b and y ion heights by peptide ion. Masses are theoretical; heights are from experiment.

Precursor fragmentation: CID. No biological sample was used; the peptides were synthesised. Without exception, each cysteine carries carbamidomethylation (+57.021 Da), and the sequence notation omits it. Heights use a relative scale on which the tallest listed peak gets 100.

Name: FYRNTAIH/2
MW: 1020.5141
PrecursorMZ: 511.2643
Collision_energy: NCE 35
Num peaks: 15
156.077 21 y1
269.161 7 y2
340.198 1 y3
356.198 1 y6++
377.188 1 b6++
433.730 2 b7++
437.730 3 y7++
441.246 1 y4
467.240 3 b3
555.289 1 y5
581.283 1 b4
682.331 2 b5
711.390 3 y6
753.368 17 b6
866.452 100 b7

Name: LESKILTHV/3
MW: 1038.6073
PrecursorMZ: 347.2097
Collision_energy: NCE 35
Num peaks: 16
118.086 1 y1
229.634 1 b4++
235.142 1 y4++
243.134 15 b2
255.145 2 y2
286.176 2 b5++
291.684 6 y5++
330.166 1 b3
356.193 8 y3
399.248 100 y7++
458.261 3 b4
461.771 7 b8++
463.769 39 y8++
469.277 13 y4
571.345 1 b5
582.361 8 y5

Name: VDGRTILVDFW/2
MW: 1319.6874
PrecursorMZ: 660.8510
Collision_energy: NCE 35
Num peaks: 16
205.097 18 y1
352.166 20 y2
428.225 3 b4
467.193 24 y3
485.272 5 b9++
529.273 2 b5
558.806 17 b10++
566.261 13 y4
642.357 15 b6
679.345 6 y5
755.441 27 b7
792.429 1 y6
854.509 100 b8
969.536 25 b9
1106.599 2 y9
1116.605 31 b10